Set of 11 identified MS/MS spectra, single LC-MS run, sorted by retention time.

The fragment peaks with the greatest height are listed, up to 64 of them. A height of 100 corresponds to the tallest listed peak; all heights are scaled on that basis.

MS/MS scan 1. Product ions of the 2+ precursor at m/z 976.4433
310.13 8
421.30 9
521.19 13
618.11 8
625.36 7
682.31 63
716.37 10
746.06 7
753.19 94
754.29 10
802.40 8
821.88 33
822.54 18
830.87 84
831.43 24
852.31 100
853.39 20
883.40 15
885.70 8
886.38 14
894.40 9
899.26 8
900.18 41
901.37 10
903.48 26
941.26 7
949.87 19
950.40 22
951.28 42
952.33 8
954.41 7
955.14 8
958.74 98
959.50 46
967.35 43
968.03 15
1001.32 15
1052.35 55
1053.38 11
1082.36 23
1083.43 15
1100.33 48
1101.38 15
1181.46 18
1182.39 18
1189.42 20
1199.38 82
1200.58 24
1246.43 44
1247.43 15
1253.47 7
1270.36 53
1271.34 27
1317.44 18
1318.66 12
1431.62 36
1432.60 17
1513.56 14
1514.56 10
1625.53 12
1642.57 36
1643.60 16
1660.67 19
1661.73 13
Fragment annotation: y2 310.13, y6 682.31, y7 753.19, y8 852.31, y9 951.28, y10 1052.35, y11 1189.42, y12 1246.43, y13 1317.44, y14 1431.62, y14++ 716.37, y16++ 802.40, y17 1660.67, y17++ 830.87, b5 521.19, b9 900.18, b10 1001.32, b11 1100.33, b12 1199.38, b13 1270.36, b16 1513.56, b17 1642.57, b18++ 903.48, y18-H2O++ 885.70, b6-NH3 618.11, b8-NH3 746.06, b11-H2O 1082.36, b12-H2O 1181.46, b12-NH3 1182.39, b13-NH3 1253.47, b17-NH3 1625.53, b17++ or y17-H2O++ 821.88, precursor-H2O++ 967.35, y7 iso1 754.29, y8 iso1 853.39, b9 iso1 901.37, y9 iso1 952.33, y10 iso1 1053.38, b11-H2O iso1 1083.43, b11 iso1 1101.38, y12 iso1 1247.43, b13 iso1 1271.34, y14 iso1 1432.60, b16 iso1 1514.56, y17 iso1 1661.73
Best hit: YQGGDNAGHTVVAGGEEYK
Match confidence: very high
Mods: none; Monoisotopic mass: 1950.8708 Da; Precursor mass error: +0.6 ppm; Bonds covered: 14 of 18; Source protein: Adenylosuccinate synthetase (purA, Q9HQM6); Species: Halobacterium salinarum; Residues the ladder does not order: Y1-Q2, G4-D5, G14-E16

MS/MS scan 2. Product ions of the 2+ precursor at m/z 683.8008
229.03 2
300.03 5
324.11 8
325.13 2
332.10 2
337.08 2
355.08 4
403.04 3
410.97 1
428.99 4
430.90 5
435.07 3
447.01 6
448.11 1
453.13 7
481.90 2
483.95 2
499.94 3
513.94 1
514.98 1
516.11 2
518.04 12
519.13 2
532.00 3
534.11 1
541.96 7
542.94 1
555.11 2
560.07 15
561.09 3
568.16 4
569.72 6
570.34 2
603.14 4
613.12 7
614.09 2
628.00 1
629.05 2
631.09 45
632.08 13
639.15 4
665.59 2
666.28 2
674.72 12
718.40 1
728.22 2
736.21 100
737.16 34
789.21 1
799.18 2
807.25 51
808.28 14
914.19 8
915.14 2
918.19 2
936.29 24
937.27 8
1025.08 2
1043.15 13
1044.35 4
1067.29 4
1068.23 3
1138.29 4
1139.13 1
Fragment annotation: y3 324.11, y4 453.13, y5 568.16, y6 639.15, y7 736.21, y8 807.25, y9 936.29, y10 1067.29, y11 1138.29, y11++ 569.72, b3 300.03, b5 560.07, b6 631.09, b7 728.22, b9 914.19, b10 1043.15, y4-H2O 435.07, y9-H2O 918.19, b6-H2O 613.12, a4 403.04, a6 603.14, precursor-H2O++ 674.72, b5 iso1 561.09, b6-H2O iso1 614.09, b6 iso1 632.08, y7 iso1 737.16, y8 iso1 808.28, b9 iso1 915.14, y9 iso1 937.27, b10 iso1 1044.35, y10 iso1 1068.23, y11 iso1 1139.13
Best hit: IDAMEAPADEPAH
Match confidence: very high
Mods: none; Monoisotopic mass: 1365.5871 Da; Precursor mass error: -0.0 ppm; Bonds covered: 9 of 12; Source protein: DUF293 domain protein (imd2, Q9HR28); Species: Halobacterium salinarum; Residues the ladder does not order: I1-D2, P11-H13

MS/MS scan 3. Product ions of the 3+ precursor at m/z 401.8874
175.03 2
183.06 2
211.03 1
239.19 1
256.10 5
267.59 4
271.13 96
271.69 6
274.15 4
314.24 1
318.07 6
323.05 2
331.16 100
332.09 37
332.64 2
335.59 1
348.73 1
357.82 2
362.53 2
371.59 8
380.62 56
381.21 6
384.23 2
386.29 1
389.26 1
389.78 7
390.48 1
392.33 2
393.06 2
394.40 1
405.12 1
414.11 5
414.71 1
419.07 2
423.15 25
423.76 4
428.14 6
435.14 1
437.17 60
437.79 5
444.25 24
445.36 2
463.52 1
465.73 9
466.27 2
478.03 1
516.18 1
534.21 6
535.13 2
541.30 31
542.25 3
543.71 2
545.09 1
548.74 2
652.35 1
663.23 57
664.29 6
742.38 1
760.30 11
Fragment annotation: y1 175.03, y2 274.15, y3 331.16, y4 444.25, y5 541.30, y5++ 271.13, b4 534.21, b4++ 267.59, b5 663.23, b6 760.30, b6++ 380.62, b7++ 437.17, b6-H2O++ 371.59, b7-H2O++ 428.14, b8++ or y8-H2O++ 465.73, y4 iso1 445.36, b4 iso1 535.13, y5 iso1 542.25, b5 iso1 664.29
Best hit: VRYDEPIGVR
Match confidence: very high
Mods: none; Monoisotopic mass: 1202.6408 Da; Precursor mass error: -0.3 ppm; Bonds covered: 6 of 9; Source protein: Proteasome subunit alpha (psmA, P57697); Species: Halobacterium salinarum; Residues the ladder does not order: V1-D4

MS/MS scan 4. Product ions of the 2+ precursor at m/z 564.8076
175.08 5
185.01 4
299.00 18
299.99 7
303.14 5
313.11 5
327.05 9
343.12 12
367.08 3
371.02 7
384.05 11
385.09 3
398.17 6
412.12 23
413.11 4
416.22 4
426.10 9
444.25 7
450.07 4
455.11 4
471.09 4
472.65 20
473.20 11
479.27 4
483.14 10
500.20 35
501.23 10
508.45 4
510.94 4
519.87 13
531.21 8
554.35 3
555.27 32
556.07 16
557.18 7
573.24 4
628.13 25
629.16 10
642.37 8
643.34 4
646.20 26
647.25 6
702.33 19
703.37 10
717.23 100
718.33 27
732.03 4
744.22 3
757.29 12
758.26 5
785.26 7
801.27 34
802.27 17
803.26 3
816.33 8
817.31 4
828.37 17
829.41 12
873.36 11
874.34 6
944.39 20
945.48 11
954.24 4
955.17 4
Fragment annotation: y1 175.08, y2 303.14, y3 416.22, y4 531.21, y5 646.20, y6 717.23, y7 816.33, y8 873.36, y9 944.39, y9++ 472.65, b2 185.01, b4 313.11, b5 412.12, b6 483.14, b10 954.24, y3-H2O 398.17, b5 iso1 413.11, y5 iso1 647.25, y6 iso1 718.33, y7 iso1 817.31, y8 iso1 874.34, y9 iso1 945.48
Best hit: IAAGVADDLQR
Match confidence: high
Mods: none; Monoisotopic mass: 1127.5935 Da; Precursor mass error: +6.3 ppm; Bonds covered: 9 of 10; Source protein: Uncharacterized protein (VNG_2207H, Q9HN84); Species: Halobacterium salinarum; Residues the ladder does not order: I1-A2

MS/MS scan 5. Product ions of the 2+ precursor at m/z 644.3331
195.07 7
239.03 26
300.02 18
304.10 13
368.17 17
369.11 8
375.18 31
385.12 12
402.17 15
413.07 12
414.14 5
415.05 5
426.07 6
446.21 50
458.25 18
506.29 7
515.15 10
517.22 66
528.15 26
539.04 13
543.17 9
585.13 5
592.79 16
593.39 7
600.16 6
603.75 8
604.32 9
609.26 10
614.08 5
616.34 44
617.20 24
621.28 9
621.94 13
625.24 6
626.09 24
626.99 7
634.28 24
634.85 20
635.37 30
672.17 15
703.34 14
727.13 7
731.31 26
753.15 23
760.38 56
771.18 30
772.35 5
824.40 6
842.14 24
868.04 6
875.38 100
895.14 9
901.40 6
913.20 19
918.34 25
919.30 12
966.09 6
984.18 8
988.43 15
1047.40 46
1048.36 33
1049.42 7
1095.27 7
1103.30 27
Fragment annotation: y2 304.10, y3 375.18, y4 446.21, y5 517.22, y6 616.34, y7 703.34, y8 760.38, y9 875.38, y10 988.43, y11 1103.30, b3 300.02, b4 413.07, b5 528.15, b6 585.13, b7 672.17, b8 771.18, b10 913.20, b8-H2O 753.15, b9-H2O 824.40, b12-H2O 1095.27, a4 385.12, precursor-H2O++ 635.37, y6 iso1 617.20, b8 iso1 772.35
Best hit: LADIDGSVAAAER
Match confidence: very high
Mods: none; Monoisotopic mass: 1286.6466 Da; Precursor mass error: +3.9 ppm; Bonds covered: 10 of 12; Source protein: Triosephosphate isomerase (tpiA, Q9HQS4); Species: Halobacterium salinarum; Residues the ladder does not order: L1-A2, E12-R13

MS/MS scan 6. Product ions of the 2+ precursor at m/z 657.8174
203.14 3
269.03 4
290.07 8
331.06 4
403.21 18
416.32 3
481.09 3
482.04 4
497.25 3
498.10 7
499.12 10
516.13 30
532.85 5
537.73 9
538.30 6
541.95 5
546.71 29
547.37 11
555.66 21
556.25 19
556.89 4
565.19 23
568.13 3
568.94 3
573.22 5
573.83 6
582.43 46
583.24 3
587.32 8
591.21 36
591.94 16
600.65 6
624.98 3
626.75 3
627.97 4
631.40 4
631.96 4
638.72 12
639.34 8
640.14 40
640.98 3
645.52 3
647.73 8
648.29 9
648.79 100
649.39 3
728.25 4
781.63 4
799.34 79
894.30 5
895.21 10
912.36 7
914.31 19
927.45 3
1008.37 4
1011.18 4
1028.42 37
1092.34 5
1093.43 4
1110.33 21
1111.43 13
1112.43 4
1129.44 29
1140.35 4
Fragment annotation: y2 290.07, y3 403.21, y5 587.32, y7 799.34, y8 914.31, y9 1028.42, y10 1129.44, y10++ 565.19, b5 516.13, b7 728.25, b9 912.36, b11 1140.35, y10-H2O++ 556.25, y11-H2O++ 591.94, b3-H2O 269.03, b5-H2O 498.10, b5-NH3 499.12, b9-H2O 894.30, b9-NH3 895.21, b10-NH3 1008.37, precursor-H2O++ 648.79
Best hit: NATNDPDALLDR
Match confidence: very high
Mods: none; Monoisotopic mass: 1313.6212 Da; Precursor mass error: -0.7 ppm; Bonds covered: 8 of 11; Source protein: ABC-type transport system ATP-binding protein (nosF1, Q9HMU8); Species: Halobacterium salinarum; Residues the ladder does not order: N1-A2, P6-D7, A8-L9

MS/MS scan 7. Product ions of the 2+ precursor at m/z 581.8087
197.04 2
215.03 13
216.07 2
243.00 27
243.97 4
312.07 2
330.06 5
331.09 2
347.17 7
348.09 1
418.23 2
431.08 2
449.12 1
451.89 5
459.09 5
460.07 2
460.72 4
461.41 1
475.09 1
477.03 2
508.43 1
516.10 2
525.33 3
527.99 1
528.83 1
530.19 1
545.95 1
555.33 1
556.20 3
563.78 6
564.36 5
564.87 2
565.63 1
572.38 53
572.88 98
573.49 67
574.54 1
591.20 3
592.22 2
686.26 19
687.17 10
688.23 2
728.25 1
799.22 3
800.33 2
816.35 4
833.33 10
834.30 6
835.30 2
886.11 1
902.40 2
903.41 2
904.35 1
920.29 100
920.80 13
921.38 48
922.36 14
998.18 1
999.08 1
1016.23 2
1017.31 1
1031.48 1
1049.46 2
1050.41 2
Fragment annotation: y3 347.17, y6 572.38, y7 686.26, y8 833.33, y9 920.29, y9++ 460.72, y10 1049.46, y10++ 525.33, b2 243.00, b4 477.03, b5 591.20, y9-H2O 902.40, b4-H2O 459.09, b8-NH3 799.22, a2 215.03, precursor-H2O++ 572.88, y7 iso1 687.17, b8-NH3 iso1 800.33, y8 iso1 834.30, y10 iso1 1050.41
Best hit: LESFNPGASIK
Match confidence: very high
Mods: none; Monoisotopic mass: 1161.6030 Da; Precursor mass error: -0.1 ppm; Bonds covered: 6 of 10; Source protein: Cysteine synthase (cysK1, B0R3R8); Species: Halobacterium salinarum; Residues the ladder does not order: P6-A8, S9-K11

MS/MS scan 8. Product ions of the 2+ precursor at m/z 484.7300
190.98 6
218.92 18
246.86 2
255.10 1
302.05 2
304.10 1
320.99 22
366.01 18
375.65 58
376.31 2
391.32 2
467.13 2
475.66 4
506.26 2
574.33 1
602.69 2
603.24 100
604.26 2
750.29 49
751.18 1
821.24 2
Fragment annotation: y4 506.26, y5 603.24, y6 750.29, y6++ 375.65, y7 821.24, b2 218.92, b3 366.01, a2 190.98, precursor-H2O++ 475.66, y5 iso1 604.26, y6 iso1 751.18
Best hit: FAFPDTDR
Match confidence: high
Mods: none; Monoisotopic mass: 967.4399 Da; Precursor mass error: +5.7 ppm; Bonds covered: 4 of 7; Source protein: Probable tryptophanase (tnaA, Q9HMV2); Species: Halobacterium salinarum; Residues the ladder does not order: D5-R8

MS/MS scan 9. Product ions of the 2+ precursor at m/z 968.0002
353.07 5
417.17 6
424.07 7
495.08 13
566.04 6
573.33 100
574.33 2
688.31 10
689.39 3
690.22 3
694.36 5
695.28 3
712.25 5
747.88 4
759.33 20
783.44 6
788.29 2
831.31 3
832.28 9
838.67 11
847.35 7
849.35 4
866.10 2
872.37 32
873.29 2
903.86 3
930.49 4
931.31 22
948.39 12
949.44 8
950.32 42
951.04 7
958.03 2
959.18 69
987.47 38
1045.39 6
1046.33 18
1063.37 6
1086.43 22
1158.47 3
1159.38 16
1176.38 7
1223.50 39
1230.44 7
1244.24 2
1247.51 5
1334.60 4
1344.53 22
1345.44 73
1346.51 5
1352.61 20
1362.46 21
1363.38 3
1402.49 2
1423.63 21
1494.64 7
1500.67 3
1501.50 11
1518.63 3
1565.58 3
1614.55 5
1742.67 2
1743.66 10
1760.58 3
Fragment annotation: y3 417.17, y5 573.33, y6 688.31, y7 759.33, y8 872.37, y9 987.47, y10 1086.43, y11 1223.50, y12 1352.61, y13 1423.63, y14 1494.64, y14++ 747.88, y15 1565.58, y15++ 783.44, y16++ 847.35, y17++ 903.86, b7 712.25, b8 849.35, b9 948.39, b10 1063.37, b11 1176.38, b12 1247.51, b13 1362.46, b15 1518.63, b3-NH3 353.07, b4-NH3 424.07, b5-NH3 495.08, b7-H2O 694.36, b8-H2O 831.31, b8-NH3 832.28, b9-H2O 930.49, b9-NH3 931.31, b10-H2O 1045.39, b10-NH3 1046.33, b11-H2O 1158.47, b11-NH3 1159.38, b12-NH3 1230.44, b13-H2O 1344.53, b14-NH3 1402.49, b15-H2O 1500.67, b15-NH3 1501.50, b17-H2O 1742.67, b17-NH3 1743.66, precursor-H2O++ 959.18, y5 iso1 574.33, y6 iso1 689.39, y8 iso1 873.29, b9 iso1 949.44, b13 iso1 1363.38
Best hit: QLQAAAEHVDIADGVIER
Match confidence: very high
Mods: none; Monoisotopic mass: 1933.9858 Da; Precursor mass error: +0.0 ppm; Bonds covered: 14 of 17; Source protein: Glutamate dehydrogenase B (gdhB, P0DMG4); Species: Halobacterium salinarum; Residues the ladder does not order: G14-V15, I16-R18

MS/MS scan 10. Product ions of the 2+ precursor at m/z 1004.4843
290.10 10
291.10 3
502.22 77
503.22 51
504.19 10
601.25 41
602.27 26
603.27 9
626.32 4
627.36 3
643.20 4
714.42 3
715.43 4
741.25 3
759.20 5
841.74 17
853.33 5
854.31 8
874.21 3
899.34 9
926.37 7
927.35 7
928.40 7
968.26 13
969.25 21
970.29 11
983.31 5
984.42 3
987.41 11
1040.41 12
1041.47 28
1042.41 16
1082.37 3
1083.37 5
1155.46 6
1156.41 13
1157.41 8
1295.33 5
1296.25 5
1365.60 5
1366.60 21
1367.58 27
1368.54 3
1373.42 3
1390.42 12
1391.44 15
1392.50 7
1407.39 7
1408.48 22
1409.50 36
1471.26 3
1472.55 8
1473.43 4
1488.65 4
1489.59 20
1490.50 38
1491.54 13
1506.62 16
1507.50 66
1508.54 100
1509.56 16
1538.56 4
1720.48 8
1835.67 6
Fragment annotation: y2 290.10, y4 502.22, y5 601.25, y6 714.42, y8 926.37, y9 983.31, y10 1040.41, y11 1155.46, y13 1365.60, b7 643.20, b9 853.33, b10 968.26, b12 1082.37, b16 1506.62, b16-H2O 1488.65, b16-NH3 1489.59, y9 iso1 984.42
Best hit: VLDGSGNPIDGGPDIVPDDR
Match confidence: high
Mods: none; Monoisotopic mass: 2006.9545 Da; Precursor mass error: -0.2 ppm; Bonds covered: 9 of 19; Source protein: A-type ATP synthase subunit B (atpB, Q9HNE4); Species: Halobacterium salinarum; Residues the ladder does not order: V1-N7, P8-I9, P13-D14, P17-D18, D19-R20

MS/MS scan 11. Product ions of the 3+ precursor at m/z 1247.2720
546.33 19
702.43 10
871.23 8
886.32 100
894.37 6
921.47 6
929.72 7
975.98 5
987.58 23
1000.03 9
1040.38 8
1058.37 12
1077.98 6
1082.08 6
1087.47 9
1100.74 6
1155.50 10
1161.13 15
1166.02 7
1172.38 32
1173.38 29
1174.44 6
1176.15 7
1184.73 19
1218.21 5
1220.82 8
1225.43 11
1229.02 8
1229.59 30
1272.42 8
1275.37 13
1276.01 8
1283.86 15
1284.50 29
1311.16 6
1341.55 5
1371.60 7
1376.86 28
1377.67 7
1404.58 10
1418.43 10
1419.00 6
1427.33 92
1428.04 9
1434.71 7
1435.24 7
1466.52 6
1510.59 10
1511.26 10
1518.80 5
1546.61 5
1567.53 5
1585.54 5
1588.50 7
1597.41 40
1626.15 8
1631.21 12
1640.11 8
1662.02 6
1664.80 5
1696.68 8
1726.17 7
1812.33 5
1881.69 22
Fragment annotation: y5 546.33, y7 702.43, y9 886.32, y10 987.58, y11 1058.37, y13 1272.42, y14 1371.60, y16 1585.54, y18++ 894.37, y19++ 929.72, y22++ 1100.74, y29++ 1435.24, y34++ 1640.11, b9 871.23, b12 1172.38, b13 1229.59, b19 1881.69, b22++ 1077.98, b24++ 1184.73, b27++ 1341.55, b28++ 1376.86, b29++ 1427.33, b33++ 1597.41, b34++ 1626.15, b35++ 1662.02, b36++ 1726.17, y11-H2O 1040.38, y16-H2O 1567.53, y27-H2O++ 1311.16, y32-H2O++ 1546.61, b24-H2O++ 1176.15, b25-H2O++ 1225.43, b29-H2O++ 1418.43, b31-H2O++ 1510.59, b12-NH3 or y12-H2O 1155.50, y26++ or b26++ 1284.50, y34-NH3++ or y34-H2O++ 1631.21
Best hit: ADQFPAAGIETAGPVDDLIADSDVVVDATPSGVGAENR
Match confidence: high
Mods: none; Monoisotopic mass: 3738.7861 Da; Precursor mass error: +2.2 ppm; Bonds covered: 18 of 37; Source protein: Glyceraldehyde-3-phosphate dehydrogenase (gap, Q9HSS7); Species: Halobacterium salinarum; Residues the ladder does not order: A1-F4, P5-I9, E10-A12, P14-D16, D17-I19, D21-S22, D23-V24, V26-D27, P30-S31, G32-V33, N37-R38

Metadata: Species in the dataset: Halobacterium salinarum and Homo sapiens. The study monitors systematic precursor mass shifts in high-resolution LC-MS/MS proteomics data, using tryptic digests of Halobacterium salinarum NRC-1 lysates, including a gas vesicle-depleted lysate, and human lung adenocarcinoma cell line lysates. This run is a gas vesicle-depleted lysate of H. salinarum NRC-1. Conditions of this sample: strain: NRC-1; material: gas vesicle-depleted cell lysate; medium: complex Halobacterium medium with trace metals (CM+). enzyme=trypsin. Spectra from LTQ Orbitrap, fragmentation method CID. Low-resolution MS/MS; allow 0.5 m/z on fragment masses.